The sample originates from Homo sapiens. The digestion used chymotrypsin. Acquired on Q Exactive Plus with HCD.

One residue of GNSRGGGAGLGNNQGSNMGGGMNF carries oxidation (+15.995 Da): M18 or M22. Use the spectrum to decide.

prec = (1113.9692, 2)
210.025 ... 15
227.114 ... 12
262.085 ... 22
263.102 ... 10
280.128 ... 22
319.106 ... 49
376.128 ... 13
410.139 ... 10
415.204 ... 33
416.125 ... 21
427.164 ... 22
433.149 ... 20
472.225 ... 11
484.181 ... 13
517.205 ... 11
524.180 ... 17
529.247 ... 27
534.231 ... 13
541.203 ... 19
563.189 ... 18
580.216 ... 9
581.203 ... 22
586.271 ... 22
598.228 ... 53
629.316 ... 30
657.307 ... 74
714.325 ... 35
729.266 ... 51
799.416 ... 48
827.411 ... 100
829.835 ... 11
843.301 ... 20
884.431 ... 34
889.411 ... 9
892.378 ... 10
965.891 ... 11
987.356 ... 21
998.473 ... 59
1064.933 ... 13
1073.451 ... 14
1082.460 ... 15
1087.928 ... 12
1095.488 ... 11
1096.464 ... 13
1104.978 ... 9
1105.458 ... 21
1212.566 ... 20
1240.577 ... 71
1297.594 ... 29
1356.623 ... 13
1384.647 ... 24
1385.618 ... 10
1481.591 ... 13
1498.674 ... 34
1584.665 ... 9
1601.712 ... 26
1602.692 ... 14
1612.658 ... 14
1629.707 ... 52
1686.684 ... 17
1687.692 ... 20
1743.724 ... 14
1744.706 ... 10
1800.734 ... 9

The ion evidence from y3+ at 427.164, y6+ at 598.228 and b18+ at 1629.707 matches a modified M22 and not a modification on M18. Assigned site M22: GNSRGGGAGLGNNQGSNMGGGM[Oxidation]NF.

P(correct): 99%
Identified fragments:
262.085  int(M[Oxidation]N)
263.102  y2-NH3+
280.128  y2+
319.106  int(GM[Oxidation]N)
376.128  int(GGM[Oxidation]N)
410.139  y3-NH3+
415.204  b4+
427.164  y3+
472.225  b5+
484.181  y4+
524.180  y5-NH3+
529.247  b6+
534.231  y6-CH4SO+
541.203  y5+
581.203  y6-NH3+
586.271  b7+
598.228  y6+
657.307  b8+
714.325  b9+
729.266  y7+
799.416  a10+
827.411  b10+
843.301  y8+
884.431  b11+
892.378  b21-NH3++
965.891  b22-NH3++
987.356  y10+
998.473  b12+
1095.488  b13-NH3+
1104.978  parent-H2O++
1105.458  parent-NH3++
1240.577  b14+
1297.594  b15+
1498.674  b17+
1601.712  a18+
1629.707  b18+